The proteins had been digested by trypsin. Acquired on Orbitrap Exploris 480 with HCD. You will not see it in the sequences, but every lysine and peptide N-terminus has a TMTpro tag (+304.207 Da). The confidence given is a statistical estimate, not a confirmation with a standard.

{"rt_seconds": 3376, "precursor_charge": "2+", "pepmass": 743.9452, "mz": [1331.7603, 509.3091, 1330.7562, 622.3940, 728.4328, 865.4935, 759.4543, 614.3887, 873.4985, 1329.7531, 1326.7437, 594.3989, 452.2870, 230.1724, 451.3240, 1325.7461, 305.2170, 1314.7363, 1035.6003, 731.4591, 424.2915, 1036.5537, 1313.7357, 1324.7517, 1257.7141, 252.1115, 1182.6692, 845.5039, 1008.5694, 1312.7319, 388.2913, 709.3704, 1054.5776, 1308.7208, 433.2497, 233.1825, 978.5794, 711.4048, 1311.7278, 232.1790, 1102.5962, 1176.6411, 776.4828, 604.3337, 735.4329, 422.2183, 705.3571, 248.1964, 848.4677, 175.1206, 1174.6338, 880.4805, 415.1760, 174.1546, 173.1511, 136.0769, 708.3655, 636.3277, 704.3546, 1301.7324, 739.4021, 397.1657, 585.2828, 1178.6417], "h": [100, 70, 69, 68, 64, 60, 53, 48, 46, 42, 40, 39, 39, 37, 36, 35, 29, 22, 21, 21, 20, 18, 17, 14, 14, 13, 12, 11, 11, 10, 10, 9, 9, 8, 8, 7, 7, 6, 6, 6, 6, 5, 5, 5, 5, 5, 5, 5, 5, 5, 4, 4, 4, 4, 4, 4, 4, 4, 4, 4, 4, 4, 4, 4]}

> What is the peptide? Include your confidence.
FGIHNYK, very high, 99%

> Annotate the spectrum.
136.0769 imm(Y); 252.1115 internal-HN; 305.2170 cleaved tag; 415.1760 internal-HNY; 422.2183 internal-GIHN; 424.2915 a1; 433.2497 y4(2+); 451.3240 y1; 452.2870 b1; 509.3091 b2; 594.3989 a3; 614.3887 y2; 622.3940 b3; 711.4048 y3-NH3; 728.4328 y3; 731.4591 a4; 735.4329 parent-NH3(2+); 759.4543 b4; 845.5039 a5; 848.4677 y4-NH3; 865.4935 y4; 873.4985 b5; 978.5794 y5; 1008.5694 a6; 1035.6003 y6; 1036.5537 b6

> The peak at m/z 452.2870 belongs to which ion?
The peak at m/z 452.2870 belongs to b1, i.e. the first residue (F), charge 1+.

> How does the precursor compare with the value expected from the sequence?
The error is +11.4 ppm, given a calculated m/z of 743.9367.

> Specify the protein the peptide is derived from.
Protein kinase C epsilon type (Prkce, P16054), residues 245 to 251.

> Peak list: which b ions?
b1, b2, b3, b4, b5 and b6.